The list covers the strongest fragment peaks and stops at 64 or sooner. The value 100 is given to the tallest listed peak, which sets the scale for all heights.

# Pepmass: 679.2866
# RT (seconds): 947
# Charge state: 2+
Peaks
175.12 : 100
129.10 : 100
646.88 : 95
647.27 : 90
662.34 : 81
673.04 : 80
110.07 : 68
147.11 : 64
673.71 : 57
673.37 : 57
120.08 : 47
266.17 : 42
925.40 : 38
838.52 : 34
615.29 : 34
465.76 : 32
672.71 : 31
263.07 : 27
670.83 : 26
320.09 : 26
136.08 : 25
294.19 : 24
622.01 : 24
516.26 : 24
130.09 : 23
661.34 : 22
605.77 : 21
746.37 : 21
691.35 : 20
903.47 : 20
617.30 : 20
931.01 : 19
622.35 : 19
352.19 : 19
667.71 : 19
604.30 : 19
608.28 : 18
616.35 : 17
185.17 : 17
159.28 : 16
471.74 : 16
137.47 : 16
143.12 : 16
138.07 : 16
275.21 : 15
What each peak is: 147.11 [y1], 294.19 [y2], 925.40 [y7], 605.77 [y10++], 263.07 [b2], 320.09 [b3], 129.10 [y1-H2O], 130.09 [y1-NH3], 746.37 [y6-CH4SO], 110.07 [immonium H], 120.08 [immonium F]
Candidate sequences:
1. M[Oxidation]DGLDHTM[Oxidation]MFK [65%]
2. M[Oxidation]DGLDHTMM[Oxidation]FK [35%]
Precursor neutral mass: 1356.559 Da

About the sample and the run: The sample was obtained from Acididesulfobacillus acetoxydans. Conditions of this sample: strain: DSM 29876; material: cells; medium: anoxic basal medium with glycerol and yeast extract; time: mid-exponential phase; treatment: nitrate as electron acceptor (20 mM nitrate). Proteolysis: trypsin. Instrument: Orbitrap Exploris 480; fragmentation: HCD.